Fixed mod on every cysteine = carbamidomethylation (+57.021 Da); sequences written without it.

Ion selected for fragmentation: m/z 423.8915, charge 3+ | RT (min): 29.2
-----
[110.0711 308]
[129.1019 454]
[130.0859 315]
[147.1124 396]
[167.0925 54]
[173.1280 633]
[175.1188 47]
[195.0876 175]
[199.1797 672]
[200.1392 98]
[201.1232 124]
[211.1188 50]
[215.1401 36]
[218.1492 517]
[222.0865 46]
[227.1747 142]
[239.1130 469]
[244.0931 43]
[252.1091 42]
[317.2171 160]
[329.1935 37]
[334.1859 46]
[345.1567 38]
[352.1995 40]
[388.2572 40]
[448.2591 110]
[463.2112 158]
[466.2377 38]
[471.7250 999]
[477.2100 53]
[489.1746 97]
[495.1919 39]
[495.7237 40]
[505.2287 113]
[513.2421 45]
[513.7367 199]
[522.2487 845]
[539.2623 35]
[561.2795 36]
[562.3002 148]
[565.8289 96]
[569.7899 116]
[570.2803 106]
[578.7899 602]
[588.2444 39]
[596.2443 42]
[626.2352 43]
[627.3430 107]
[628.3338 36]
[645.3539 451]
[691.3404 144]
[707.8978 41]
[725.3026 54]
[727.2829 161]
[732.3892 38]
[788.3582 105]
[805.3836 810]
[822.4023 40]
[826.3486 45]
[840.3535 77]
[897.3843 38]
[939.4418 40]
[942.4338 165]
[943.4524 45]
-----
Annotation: y1 147.1124, y2 218.1492, y3 317.2171, y4 448.2591, y5 562.3002, y6 691.3404, y7 805.3836, y8 942.4338, y8++ 471.7250, y9++ 522.2487, y10++ 578.7899, b2 227.1747, b7 822.4023, y1-H2O 129.1019, y1-NH3 130.0859, y2-H2O 200.1392, y2-NH3 201.1232, y7-NH3 788.3582, y8-NH3++ 463.2112, y9-H2O++ 513.2421, y9-NH3++ 513.7367, y10-H2O++ 569.7899, y10-NH3++ 570.2803, a2 199.1797, TH-CO internal 211.1188, LT internal 215.1401, TH internal 239.1130, NE internal 244.0931, HN internal 252.1091, LTH-H2O internal 334.1859, NMV internal 345.1567, LTH internal 352.1995, LTHN internal 466.2377, NENM internal 489.1746, HNEN internal 495.1919, immonium H 110.0711
Best candidate: LLTHNENMVAK (0.99)
Elemental formula: C54H92N16O17S
Calculated mass: 1268.6547 Da
Bonds covered: 10 of 10
From protein: Large ribosomal subunit protein uL1 (RPL10A, P62906)
Position in protein: 137-147
Taxon: Homo sapiens
Precursor neutral mass: 1268.653 Da

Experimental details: The biological material was derived from Homo sapiens. The peptide ions were fragmented by HCD.